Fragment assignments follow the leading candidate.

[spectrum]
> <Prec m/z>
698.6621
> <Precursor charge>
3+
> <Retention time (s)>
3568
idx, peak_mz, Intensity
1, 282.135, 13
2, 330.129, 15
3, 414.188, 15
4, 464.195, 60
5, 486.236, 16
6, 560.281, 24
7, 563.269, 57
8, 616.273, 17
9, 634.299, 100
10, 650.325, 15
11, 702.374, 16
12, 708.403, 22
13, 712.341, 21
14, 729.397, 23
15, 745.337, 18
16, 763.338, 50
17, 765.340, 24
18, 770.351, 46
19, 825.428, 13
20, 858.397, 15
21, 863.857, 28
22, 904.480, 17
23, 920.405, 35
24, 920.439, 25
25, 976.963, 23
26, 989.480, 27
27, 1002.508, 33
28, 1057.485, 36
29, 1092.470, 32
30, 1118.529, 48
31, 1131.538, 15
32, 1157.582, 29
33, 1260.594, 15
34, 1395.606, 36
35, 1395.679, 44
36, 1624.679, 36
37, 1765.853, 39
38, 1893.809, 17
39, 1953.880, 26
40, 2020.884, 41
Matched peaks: {"464.195": "y3+ +C(pam)DR", "563.269": "y4+ +V", "282.135": "y4++", "634.299": "y5+ +A", "763.338": "y6+ +E", "1092.470": "y9+ +EEA", "1624.679": "y13+", "708.403": "b7+", "1002.508": "b9+ +YM", "1131.538": "b10+ +E", "1260.594": "b11+ +E", "745.337": "y6-H2O+", "330.129": "int(EEA)"}
Shortlist:
  AAILTTHYMEEAEAVC(pam)DR - 99%
Elemental formula: C88H140N24O31S2 | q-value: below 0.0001 | Protein's organism: Homo sapiens | Residues the ladder does not order: A1-T5, T6-H7, Y8-M9, C16-R18
Likely interfering peptide: HFIEQGINVC(pam)LC(pam)QSYAK (3+), giving b6+ 712.341, y6+ 770.351, b7+ 825.428, y8+ 1057.485

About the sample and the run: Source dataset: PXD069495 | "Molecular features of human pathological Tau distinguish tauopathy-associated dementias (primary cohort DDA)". The sample comes from Homo sapiens. The protease here was trypsin. Instrument = timsTOF Pro.